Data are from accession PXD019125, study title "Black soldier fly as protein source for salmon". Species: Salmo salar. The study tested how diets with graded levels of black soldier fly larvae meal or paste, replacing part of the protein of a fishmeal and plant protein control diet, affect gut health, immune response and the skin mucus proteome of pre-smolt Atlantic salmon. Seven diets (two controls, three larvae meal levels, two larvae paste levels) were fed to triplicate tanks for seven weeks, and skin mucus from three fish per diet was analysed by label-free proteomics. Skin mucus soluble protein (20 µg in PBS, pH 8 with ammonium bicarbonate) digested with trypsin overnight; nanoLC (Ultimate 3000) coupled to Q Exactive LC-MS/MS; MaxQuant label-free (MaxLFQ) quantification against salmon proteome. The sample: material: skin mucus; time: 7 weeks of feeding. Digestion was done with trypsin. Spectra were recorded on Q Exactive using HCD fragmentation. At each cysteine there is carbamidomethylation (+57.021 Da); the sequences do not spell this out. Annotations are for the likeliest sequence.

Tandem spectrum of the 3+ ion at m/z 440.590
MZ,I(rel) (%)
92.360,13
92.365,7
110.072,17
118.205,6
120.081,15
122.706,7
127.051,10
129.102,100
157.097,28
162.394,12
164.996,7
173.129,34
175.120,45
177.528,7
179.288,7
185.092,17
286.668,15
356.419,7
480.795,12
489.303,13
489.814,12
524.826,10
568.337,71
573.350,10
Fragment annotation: y1 +R = 175.120, y8++ = 489.303, y9++ +A = 524.826, y10++ +S = 568.337, b2 +SP = 185.092, y8-NH3++ = 480.795, a2 = 157.097, immonium H = 110.072
Interpretation: SPSAPSRVIHLR (confidence 90%)
Explained intensity: 44% | Bonds covered: 4 of 11 | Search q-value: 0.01 | Measured neutral mass: 1318.748 Da | Residues whose order the peaks leave open: S1-P2, P5-L11